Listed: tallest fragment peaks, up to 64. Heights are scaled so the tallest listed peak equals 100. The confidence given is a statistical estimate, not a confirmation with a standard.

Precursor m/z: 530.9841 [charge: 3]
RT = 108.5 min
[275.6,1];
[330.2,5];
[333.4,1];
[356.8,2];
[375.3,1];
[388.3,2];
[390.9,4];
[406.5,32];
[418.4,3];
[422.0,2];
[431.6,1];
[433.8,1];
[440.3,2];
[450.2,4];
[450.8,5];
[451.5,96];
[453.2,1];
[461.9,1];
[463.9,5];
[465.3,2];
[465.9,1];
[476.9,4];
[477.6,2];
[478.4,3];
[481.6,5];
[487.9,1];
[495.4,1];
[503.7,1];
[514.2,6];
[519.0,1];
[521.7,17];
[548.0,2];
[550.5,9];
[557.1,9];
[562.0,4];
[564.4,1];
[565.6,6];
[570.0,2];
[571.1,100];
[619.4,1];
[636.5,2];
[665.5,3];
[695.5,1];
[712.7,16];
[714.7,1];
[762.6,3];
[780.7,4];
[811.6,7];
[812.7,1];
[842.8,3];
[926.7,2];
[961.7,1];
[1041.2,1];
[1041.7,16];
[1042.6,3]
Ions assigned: [(451.5, "y1+"), (550.5, "y2+"), (418.4, "b1+"), (565.6, "b2+"), (712.7, "b3+"), (1041.7, "b6+"), (521.7, "b6++"), (571.1, "b7++"), (562.0, "b7-H2O++"), (1042.6, "b6+ iso1")]
Leading candidate: [TMTpro]-IFFAEEVK[TMTpro]
Certainty: high
Modified residues: a TMTpro tag on the N-terminus and a TMTpro tag on K8 | Theoretical neutral mass: 1589.9314 Da | Explained intensity: 65% | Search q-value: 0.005 | Source protein: Maestro heat-like repeat-containing protein family member 2B (Mroh2b, Q7M6Y6) | Neutral mass: 1589.930 Da | Order taken from the database: A4-E6

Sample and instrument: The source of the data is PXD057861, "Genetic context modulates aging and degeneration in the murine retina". Origin (species): Mus musculus. Experimental condition: material: retina; mixed conditions: nine mouse strains at 4, 12 and 18 months, both sexes, plus pooled carrier channel. The protein sample was treated with trypsin for digestion. Data were collected with CID fragmentation on Orbitrap Eclipse. MS2 resolution: low (0.5 m/z tolerance).